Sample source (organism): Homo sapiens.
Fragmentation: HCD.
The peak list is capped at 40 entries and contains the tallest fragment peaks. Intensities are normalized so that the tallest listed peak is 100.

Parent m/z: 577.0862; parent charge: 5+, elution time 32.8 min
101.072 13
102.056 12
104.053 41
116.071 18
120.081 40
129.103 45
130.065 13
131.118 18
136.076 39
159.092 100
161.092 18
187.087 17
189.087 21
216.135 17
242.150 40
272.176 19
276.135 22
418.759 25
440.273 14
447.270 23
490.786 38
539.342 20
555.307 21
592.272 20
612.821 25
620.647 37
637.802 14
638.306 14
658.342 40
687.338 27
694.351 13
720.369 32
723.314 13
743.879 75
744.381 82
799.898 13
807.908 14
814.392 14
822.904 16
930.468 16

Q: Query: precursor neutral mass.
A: Result 2880.395 Da; calc: (m/z − 1.00728) × 5.

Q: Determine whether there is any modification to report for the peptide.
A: No modifications to list.

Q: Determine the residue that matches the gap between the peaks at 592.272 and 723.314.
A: Taking the difference yields 131.042, in agreement with methionine (M), residue mass 131.040.

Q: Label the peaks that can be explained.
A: 440.273: y3, 539.342: y4, 418.759: y7++, 447.270: y8++, 490.786: y9++, 555.307: y10++, 612.821: y11++, 694.351: y12++, 822.904: y14++, 930.468: y16++, 620.647: y16+++, 658.342: y17+++, 720.369: y18+++, 189.087: b2, 592.272: b5, 723.314: b6, 129.103: y1-H2O, 814.392: y14-NH3++, 161.092: a2, 216.135: int. SK, 276.135: int. FQ, 101.072: Q immonium, 102.056: E immonium, 104.053: M immonium, 120.081: F immonium, 136.076: Y immonium, 159.092: W immonium

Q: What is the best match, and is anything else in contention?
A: STFQQMWISKQEYDESGPSIVHRK
ID confidence: secure
Not ruled out: none

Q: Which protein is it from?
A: Actin, cytoplasmic 2 (ACTG1, P63261), residues 350 to 373; number of other genes with the same peptide: 6.